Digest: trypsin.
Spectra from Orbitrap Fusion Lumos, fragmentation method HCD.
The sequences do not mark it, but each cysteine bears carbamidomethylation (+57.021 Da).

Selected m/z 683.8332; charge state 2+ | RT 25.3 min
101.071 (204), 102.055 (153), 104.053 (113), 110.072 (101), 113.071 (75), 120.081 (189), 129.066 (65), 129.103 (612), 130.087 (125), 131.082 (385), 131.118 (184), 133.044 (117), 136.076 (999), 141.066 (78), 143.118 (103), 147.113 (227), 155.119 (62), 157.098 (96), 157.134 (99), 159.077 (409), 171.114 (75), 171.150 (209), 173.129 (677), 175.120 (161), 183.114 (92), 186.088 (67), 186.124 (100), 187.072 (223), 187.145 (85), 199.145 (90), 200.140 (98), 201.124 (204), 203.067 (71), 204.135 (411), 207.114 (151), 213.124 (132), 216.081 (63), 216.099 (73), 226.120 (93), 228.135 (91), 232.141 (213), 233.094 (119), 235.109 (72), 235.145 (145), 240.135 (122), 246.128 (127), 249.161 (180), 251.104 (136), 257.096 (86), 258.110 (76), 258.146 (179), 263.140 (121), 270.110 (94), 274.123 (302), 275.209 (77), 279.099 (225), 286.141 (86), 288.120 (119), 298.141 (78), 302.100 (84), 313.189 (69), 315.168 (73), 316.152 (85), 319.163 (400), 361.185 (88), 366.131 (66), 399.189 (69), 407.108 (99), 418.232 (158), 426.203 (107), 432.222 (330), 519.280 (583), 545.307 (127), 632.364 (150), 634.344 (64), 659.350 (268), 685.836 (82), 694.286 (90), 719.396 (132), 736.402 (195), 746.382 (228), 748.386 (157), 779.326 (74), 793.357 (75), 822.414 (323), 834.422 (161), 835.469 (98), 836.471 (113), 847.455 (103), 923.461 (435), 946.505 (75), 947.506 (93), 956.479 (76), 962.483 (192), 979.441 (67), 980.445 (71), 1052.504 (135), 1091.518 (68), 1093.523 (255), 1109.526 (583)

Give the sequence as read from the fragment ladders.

The neutral mass of the precursor (m/z 683.8332, 2+) is 1365.652 Da.

The y series goes from the C-terminus, and its starting value is water plus a proton (19.018):
y1 175.120: +156.102 = R
y2 232.141: +57.021 = G
y3 361.185: +129.044 = E
y4 432.222: +71.037 = A
y5 545.307: +113.085 = L/I
y6 659.350: +114.043 = N
y7 822.414: +163.064 = Y
y8 923.461: +101.047 = T
y9 1052.504: +129.043 = E
y10 1109.526: +57.022 = G
Spacing between the final y ion and MH+: 257.13 = possibly A + W, or E + K, or R + T (order not shown)

b series from the N-terminal end, starting value H+ (1.007):
b2 159.077: +158.070 = possibly A + S, or G + T (order not shown)
b3 258.146: +99.069 = V
b4 315.168: +57.022 = G

So far the sequence reads [158.070]VGETYNLAEGR, with masses in place of the unread parts. Read L as L or I.

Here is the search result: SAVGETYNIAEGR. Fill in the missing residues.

158.070: SA, 158.069 by calculation
Whole peptide: calculated 1365.652 Da, measured 1365.652.

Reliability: 0.99
Labelled peaks: 175.12 -> y1 | 232.14 -> y2 | 361.19 -> y3 | 432.22 -> y4 | 545.31 -> y5 | 659.35 -> y6 | 822.41 -> y7 | 923.46 -> y8 | 1052.50 -> y9 | 1109.53 -> y10 | 159.08 -> b2 | 258.15 -> b3 | 315.17 -> b4 | 1091.52 -> y10-18 | 141.07 -> b2-18 | 240.14 -> b3-18 | 426.20 -> b5-18 | 131.08 -> a2 | 228.14 -> int(AVG) | 258.11 -> int(AEG) | 270.11 -> int(GET-18) | 286.14 -> int(VGE) | 288.12 -> int(GET) | 102.06 -> E immonium | 136.08 -> Y immonium
Further peaks fit a co-eluting peptide: ICMDVNGTTEVK [z=2] - 147.11 -> y1 | 274.12 -> b2 | 634.34 -> y6 | 748.39 -> y7 | 847.46 -> y8 | 962.48 -> y9 | 1093.52 -> y10